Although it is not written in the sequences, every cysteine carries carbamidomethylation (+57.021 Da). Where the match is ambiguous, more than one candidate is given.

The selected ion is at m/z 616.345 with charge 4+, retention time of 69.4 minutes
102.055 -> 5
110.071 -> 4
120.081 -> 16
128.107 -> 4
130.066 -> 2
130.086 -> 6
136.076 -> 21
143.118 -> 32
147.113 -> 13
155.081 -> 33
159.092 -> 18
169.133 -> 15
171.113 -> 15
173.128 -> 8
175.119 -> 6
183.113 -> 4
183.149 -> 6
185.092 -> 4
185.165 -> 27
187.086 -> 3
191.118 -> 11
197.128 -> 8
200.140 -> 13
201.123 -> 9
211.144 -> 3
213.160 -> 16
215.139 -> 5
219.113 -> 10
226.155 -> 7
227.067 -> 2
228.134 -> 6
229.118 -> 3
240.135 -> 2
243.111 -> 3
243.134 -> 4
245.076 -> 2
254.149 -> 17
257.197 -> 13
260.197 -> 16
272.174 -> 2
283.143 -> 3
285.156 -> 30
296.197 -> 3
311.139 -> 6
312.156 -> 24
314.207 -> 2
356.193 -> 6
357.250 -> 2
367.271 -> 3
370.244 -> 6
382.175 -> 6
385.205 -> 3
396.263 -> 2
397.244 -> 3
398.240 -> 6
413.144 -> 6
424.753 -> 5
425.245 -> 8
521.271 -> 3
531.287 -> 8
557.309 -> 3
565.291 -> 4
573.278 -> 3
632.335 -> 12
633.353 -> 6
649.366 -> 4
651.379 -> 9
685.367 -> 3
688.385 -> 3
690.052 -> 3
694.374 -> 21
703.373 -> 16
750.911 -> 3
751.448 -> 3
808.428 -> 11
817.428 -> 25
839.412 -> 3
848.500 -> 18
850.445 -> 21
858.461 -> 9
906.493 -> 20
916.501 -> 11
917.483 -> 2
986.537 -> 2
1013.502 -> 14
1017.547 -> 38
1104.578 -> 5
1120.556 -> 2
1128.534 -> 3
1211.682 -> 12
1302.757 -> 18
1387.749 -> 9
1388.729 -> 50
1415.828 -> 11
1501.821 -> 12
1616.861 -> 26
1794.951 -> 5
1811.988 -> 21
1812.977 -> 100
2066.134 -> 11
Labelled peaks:
  147.113 y1
  260.197 y2
  1104.578 y9
  1387.749 y12
  694.374 y12^2
  750.911 y13^2
  808.428 y14^2
  1811.988 y16
  906.493 y16^2
  171.113 b2
  285.156 b3
  398.240 b4
  651.379 b7
  916.501 b18^2
  130.086 y1-17
  685.367 y12-18^2
  1794.951 y16-17
  143.118 a2
  370.244 a4
  254.149 int(PGV)
  296.197 int(VPV)
  312.156 int(PVD)
  385.205 int(PSVT)
  397.244 int(LPSV)
  102.055 immonium E
Call: GINLPGVPVDLPSVTEKDKQDLK [0.99]
Formula: C109H184N28O36
Theoretical neutral mass: 2461.3428 Da
Explained intensity: 27%
Bond coverage: 11 of 22
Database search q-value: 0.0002
Measured neutral mass: 2461.351 Da

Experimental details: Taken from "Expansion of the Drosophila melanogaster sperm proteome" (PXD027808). The material is from Drosophila melanogaster. Sample details: strain: w1118; material: sperm from seminal vesicles; time: 7 days old; medium: cornmeal medium. enzyme=trypsin. Note that the instrument was Q Exactive.